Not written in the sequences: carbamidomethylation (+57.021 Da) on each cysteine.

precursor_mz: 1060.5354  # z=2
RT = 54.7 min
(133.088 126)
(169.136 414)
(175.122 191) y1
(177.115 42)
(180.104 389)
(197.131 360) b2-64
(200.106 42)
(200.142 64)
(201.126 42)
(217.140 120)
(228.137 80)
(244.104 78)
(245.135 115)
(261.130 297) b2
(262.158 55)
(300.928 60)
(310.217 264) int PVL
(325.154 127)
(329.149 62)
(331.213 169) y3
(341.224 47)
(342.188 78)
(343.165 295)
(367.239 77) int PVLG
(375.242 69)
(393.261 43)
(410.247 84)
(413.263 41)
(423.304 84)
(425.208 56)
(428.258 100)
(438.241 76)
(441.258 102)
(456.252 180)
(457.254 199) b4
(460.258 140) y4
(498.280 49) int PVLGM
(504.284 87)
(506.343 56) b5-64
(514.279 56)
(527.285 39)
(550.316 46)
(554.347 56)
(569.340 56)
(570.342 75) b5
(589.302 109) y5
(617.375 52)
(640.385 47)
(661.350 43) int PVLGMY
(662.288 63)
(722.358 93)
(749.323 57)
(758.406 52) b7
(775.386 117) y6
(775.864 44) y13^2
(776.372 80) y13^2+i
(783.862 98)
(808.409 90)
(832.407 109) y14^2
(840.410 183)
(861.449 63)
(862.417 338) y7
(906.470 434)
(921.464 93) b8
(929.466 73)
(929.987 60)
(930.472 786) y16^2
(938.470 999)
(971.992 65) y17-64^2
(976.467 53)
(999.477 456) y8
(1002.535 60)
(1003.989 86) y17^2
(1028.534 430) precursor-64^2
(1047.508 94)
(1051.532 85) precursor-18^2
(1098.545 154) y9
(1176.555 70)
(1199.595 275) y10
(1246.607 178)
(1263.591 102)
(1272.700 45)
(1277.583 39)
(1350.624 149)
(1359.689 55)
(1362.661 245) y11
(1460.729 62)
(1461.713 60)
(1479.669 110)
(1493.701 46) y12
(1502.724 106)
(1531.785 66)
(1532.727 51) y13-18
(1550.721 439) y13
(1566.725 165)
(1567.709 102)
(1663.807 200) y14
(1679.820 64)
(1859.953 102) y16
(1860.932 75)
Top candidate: LM[+15.9949]PVLGMYTVHSWEEGVR (near certain)
Molecular formula: C95H146N24O27S2 | Calculated monoisotopic mass: 2119.0231 Da | Mass error: +15.6 ppm | Bonds covered: 15 of 17 | Source protein: Acetaldehyde dehydrogenase (BTBSAS_20015, A0A1D2LUF8) | Observed mass: 2119.056 Da
Further peaks fit a co-eluting peptide: EVNILAESSEADEDIELSR [z=2] - b3 343.17, y3 375.24, b4 456.25, y4 504.28, b5 569.34, y8 976.47, y9 1047.51, y10 1176.56, y11 1263.59, y12 1350.62, y13 1479.67

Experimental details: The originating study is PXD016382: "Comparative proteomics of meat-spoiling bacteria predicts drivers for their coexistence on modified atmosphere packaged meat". Recorded for this sample: material: bacterial cells; medium: meat simulation medium; time: exponential growth phase. The digestion used trypsin. For these measurements the instrument was Q Exactive HF-X and fragmentation was done by HCD.